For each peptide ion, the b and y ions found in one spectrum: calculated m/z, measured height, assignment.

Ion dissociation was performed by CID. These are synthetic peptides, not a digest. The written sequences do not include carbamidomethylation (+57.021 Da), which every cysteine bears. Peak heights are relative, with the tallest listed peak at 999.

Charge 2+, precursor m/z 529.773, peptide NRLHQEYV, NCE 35
271.151 [50][b2] 281.150 [140][y2] 325.180 [90][b5(2+)] 384.235 [90][b3] 389.701 [689][b6(2+)] 410.192 [20][y3] 471.233 [999][b7(2+)] 472.751 [70][y7(2+)] 521.294 [979][b4] 538.251 [20][y4]
649.353 [190][b5] 675.310 [60][y5] 778.395 [230][b6] 788.394 [40][y6] 941.459 [10][b7]

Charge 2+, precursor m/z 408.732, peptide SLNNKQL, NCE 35
132.102 [134][y1] 201.123 [358][b2] 260.160 [45][y2] 308.674 [60][y5(2+)] 315.166 [30][b3] 343.185 [164][b6(2+)] 365.216 [30][y6(2+)] 388.255 [45][y3] 429.209 [30][b4] 502.298 [119][y4]
557.304 [149][b5] 616.341 [999][y5] 685.363 [567][b6]

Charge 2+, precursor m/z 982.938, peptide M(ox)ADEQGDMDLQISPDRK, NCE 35
303.214 [166][y2] 334.107 [83][b3] 463.149 [83][b4] 515.294 [250][y4] 591.208 [125][b5] 601.814 [83][y10(2+)] 602.326 [833][y5] 715.410 [375][y6] 751.867 [83][y13(2+)] 763.256 [291][b7]
816.388 [624][y14(2+)] 843.468 [375][y7] 873.902 [208][y15(2+)] 894.297 [83][b8] 909.420 [250][y16(2+)] 956.552 [999][y8] 1009.324 [291][b9] 1071.579 [250][y9] 1122.408 [125][b10] 1202.620 [624][y10]
1250.466 [83][b11] 1317.647 [83][y11] 1363.550 [166][b12] 1374.668 [291][y12] 1450.583 [83][b13] 1502.727 [83][y13] 1662.662 [208][b15]

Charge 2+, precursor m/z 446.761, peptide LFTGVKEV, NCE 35
247.129 [20][y2] 261.160 [370][b2] 316.684 [30][y6(2+)] 362.207 [110][b3] 375.224 [80][y3] 388.221 [60][b7(2+)] 390.219 [20][y7(2+)] 419.229 [20][b4] 474.292 [30][y4] 518.297 [60][b5]
531.314 [170][y5] 632.361 [999][y6] 646.392 [30][b6] 775.435 [120][b7] 779.430 [40][y7]

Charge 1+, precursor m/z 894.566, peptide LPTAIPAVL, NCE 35
302.207 [10][y3] 312.192 [10][b3] 383.229 [330][b4] 399.260 [599][y4] 496.313 [919][b5] 512.344 [70][y5] 593.366 [30][b6] 664.403 [160][b7] 684.429 [10][y7] 763.471 [999][b8]
781.482 [50][y8]

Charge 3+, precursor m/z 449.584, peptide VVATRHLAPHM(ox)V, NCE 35
199.144 [60][b2] 265.122 [30][y2] 332.698 [20][b6(2+)] 371.229 [20][b4] 389.240 [50][b7(2+)] 402.181 [20][y3] 410.710 [220][y7(2+)] 424.759 [80][b8(2+)] 499.233 [80][y4] 539.285 [40][y9(2+)]
541.815 [110][b10(2+)] 570.270 [30][y5] 574.803 [999][y10(2+)] 615.332 [30][b11(2+)] 624.338 [130][y11(2+)] 664.389 [20][b6] 683.354 [10][y6]

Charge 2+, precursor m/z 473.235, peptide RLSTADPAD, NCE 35
205.082 [20][y2] 270.192 [10][b2] 302.135 [539][y3] 357.224 [20][b3] 371.198 [639][b7(2+)] 406.717 [999][b8(2+)] 417.162 [100][y4] 458.272 [20][b4] 529.309 [110][b5] 589.246 [10][y6]
644.336 [729][b6] 676.278 [10][y7] 741.389 [40][b7] 812.426 [210][b8]

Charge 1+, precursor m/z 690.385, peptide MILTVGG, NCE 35
245.132 [20][b2] 333.177 [82][y4] 358.216 [41][b3] 446.261 [82][y5] 459.264 [245][b4] 558.332 [999][b5] 615.353 [326][b6]

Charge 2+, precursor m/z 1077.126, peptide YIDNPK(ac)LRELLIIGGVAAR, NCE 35
530.305 [20][y6] 643.389 [30][y7] 756.473 [30][y8] 824.517 [80][y15(2+)] 869.557 [20][y9] 881.539 [999][y16(2+)] 939.052 [20][y17(2+)] 982.641 [40][y10] 1042.568 [10][b8] 1111.683 [40][y11]
1171.611 [10][b9] 1397.779 [10][b11] 1510.863 [20][b12] 1623.947 [10][b13] 1979.132 [10][b18]

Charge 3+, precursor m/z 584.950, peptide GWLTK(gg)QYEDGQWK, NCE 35
244.108 [360][b2] 333.192 [30][y2] 357.192 [110][b3] 381.674 [10][y6(2+)] 414.722 [20][b6(2+)] 458.240 [70][b4] 463.206 [120][y7(2+)] 496.253 [70][b7(2+)] 518.272 [120][y4] 527.235 [120][y8(2+)]
560.775 [110][b8(2+)] 618.288 [30][b9(2+)] 633.299 [180][y5] 646.799 [10][b10(2+)] 648.304 [220][y9(2+)] 698.828 [609][y10(2+)] 700.378 [70][b5] 710.828 [20][b11(2+)] 755.370 [999][y11(2+)] 762.342 [150][y6]
803.868 [10][b12(2+)] 828.436 [40][b6] 925.405 [80][y7] 1053.464 [10][y8]

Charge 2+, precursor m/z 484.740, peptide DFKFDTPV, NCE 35
215.139 [699][y2] 263.103 [160][b2] 316.187 [180][y3] 353.692 [30][y6(2+)] 391.198 [50][b3] 426.200 [999][b7(2+)] 427.226 [180][y7(2+)] 431.214 [30][y4] 538.266 [30][b4] 578.282 [60][y5]
653.293 [180][b5] 706.377 [380][y6] 754.341 [909][b6] 851.393 [80][b7]

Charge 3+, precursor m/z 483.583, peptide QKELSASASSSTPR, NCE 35
272.172 [105][y2] 317.661 [105][y6(2+)] 373.219 [315][y3] 408.217 [579][b8(2+)] 451.733 [473][b9(2+)] 460.251 [999][y4] 495.249 [158][b10(2+)] 538.765 [105][b11(2+)] 547.283 [473][y5] 586.320 [526][b5]
589.288 [105][b12(2+)] 634.315 [579][y6] 705.353 [53][y7] 815.426 [53][b8]